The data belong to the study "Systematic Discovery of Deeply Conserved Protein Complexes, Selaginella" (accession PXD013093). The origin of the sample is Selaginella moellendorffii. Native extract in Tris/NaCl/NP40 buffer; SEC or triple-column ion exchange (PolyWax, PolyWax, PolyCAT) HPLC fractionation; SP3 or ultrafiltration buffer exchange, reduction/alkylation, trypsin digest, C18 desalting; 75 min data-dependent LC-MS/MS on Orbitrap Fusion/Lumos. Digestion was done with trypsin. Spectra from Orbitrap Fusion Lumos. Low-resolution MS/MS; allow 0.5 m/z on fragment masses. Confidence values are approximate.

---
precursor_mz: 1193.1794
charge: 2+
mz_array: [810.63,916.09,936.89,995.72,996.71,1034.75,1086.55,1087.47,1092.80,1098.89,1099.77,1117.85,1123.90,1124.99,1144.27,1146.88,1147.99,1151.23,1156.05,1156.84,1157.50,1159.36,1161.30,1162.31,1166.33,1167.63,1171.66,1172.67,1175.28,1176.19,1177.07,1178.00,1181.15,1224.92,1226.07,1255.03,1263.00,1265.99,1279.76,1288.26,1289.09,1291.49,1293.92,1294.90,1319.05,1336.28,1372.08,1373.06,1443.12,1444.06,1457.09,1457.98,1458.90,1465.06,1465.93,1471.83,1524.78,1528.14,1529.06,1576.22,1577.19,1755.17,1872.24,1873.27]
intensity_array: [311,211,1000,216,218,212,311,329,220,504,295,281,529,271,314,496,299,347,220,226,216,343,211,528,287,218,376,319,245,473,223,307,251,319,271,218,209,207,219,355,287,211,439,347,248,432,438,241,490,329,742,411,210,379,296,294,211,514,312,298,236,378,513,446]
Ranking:
1) FLLLAGTGAVAFTGANAPASLVPVK | high, 90%
Chemical formula: C112H181N27O30; Bond coverage: 6 of 24; Neutral mass: 2384.344 Da; Residues whose order the peaks leave open: F1-V10, G14-A15, N16-A17, P18-K25
Fragment matches: 810.63 [y8], 995.72 [y10], 996.71 [b11-H2O], 1123.90 [y12], 1124.99 [y12 13C], 1224.92 [y13], 1226.07 [y13 13C], 1263.00 [b13], 1372.08 [y14], 1443.12 [y15], 1444.06 [y15 13C], 1576.22 [b17], 1577.19 [b17 13C]